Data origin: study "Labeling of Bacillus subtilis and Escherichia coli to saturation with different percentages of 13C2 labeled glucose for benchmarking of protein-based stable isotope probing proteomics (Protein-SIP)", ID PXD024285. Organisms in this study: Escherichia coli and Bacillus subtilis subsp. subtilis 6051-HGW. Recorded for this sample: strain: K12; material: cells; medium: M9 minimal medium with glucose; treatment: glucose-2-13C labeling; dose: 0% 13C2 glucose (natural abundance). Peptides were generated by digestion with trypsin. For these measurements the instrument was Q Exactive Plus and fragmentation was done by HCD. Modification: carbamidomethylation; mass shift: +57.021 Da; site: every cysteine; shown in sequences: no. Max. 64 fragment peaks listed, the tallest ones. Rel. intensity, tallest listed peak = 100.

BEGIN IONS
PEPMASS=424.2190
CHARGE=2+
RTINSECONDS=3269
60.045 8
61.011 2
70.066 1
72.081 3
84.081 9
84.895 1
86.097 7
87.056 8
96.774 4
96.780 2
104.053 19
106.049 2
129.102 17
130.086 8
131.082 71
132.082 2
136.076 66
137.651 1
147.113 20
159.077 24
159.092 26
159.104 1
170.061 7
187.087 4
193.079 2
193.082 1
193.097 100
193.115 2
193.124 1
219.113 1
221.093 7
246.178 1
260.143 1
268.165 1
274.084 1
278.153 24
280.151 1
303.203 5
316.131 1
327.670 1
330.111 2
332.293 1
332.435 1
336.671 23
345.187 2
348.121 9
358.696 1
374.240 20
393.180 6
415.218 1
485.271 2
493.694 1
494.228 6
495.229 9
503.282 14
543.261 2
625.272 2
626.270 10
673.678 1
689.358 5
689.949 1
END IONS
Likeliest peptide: SAWEAGVK (0.99)
Elemental formula: C38H58N10O12; Calculated monoisotopic mass: 846.4236 Da; Precursor error: -0.1 ppm; Protein: Ancillary SecYEG translocon subunit (yfgM, P76576); Protein's organism: Escherichia coli; Precursor neutral mass: 846.423 Da
Fragment assignments: {"60.05": "a1", "72.08": "immonium V", "84.08": "immonium K-NH3", "129.10": "y1-H2O", "130.09": "y1-NH3", "131.08": "a2", "147.11": "y1", "159.08": "b2", "159.09": "immonium W", "246.18": "y2", "303.20": "y3", "336.67": "y6-NH3 2+", "345.19": "y6 2+", "374.24": "y4", "415.22": "precursor-H2O 2+", "485.27": "y5-H2O", "503.28": "y5", "689.36": "y6"}